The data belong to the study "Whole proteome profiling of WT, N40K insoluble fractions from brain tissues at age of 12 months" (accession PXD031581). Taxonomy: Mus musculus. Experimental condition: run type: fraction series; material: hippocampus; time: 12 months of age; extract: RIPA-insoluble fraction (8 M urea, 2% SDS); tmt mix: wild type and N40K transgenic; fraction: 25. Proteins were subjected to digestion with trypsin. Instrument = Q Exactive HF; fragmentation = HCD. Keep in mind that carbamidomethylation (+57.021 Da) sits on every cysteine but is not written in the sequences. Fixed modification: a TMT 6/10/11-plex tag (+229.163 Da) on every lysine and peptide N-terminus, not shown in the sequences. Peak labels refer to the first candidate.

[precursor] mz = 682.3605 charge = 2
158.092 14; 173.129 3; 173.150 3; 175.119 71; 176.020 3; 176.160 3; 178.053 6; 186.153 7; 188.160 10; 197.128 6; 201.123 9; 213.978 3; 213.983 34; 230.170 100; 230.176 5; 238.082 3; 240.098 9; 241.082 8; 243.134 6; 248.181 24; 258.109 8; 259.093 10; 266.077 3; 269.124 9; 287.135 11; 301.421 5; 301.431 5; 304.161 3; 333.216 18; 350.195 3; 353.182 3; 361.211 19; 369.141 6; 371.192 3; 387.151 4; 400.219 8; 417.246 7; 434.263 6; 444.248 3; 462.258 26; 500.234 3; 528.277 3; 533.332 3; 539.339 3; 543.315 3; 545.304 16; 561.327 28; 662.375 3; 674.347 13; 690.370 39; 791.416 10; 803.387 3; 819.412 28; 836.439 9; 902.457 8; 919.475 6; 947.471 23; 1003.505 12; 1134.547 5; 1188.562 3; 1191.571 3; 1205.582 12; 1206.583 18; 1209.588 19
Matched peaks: 158.092 is y1-NH3 | 173.129 is internal-TV-CO | 175.119 is y1 | 201.123 is internal-TV | 230.170 is cleaved tag | 240.098 is internal-EQ-H2O | 241.082 is internal-EE-H2O | 243.134 is internal-LE | 258.109 is internal-EQ | 259.093 is internal-EE | 287.135 is y2-NH3 | 304.161 is y2 | 333.216 is a1 | 353.182 is internal-EQL-H2O | 361.211 is b1 | 369.141 is internal-EEQ-H2O | 371.192 is internal-EQL | 387.151 is internal-EEQ | 400.219 is y3-NH3 | 417.246 is y3 | 434.263 is a2 | 444.248 is b2-H2O | 462.258 is b2 | 500.234 is internal-EEQL | 528.277 is y4-NH3 | 533.332 is a3 | 543.315 is b3-H2O | 545.304 is y4 | 561.327 is b3 | 662.375 is a4 | 674.347 is y5 | 690.370 is b4 | 791.416 is a5 | 803.387 is y6 | 819.412 is b5 | 902.457 is y7 | 919.475 is a6 | 947.471 is b6 | 1003.505 is y8
Peptide: MTVEEQLER
Assignment confidence: confident, 99%
Precursor mass error: +3.5 ppm; Share of listed intensity explained: 73%; Backbone bonds with an ion: 8 of 8; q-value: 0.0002; Protein's organism: Mus musculus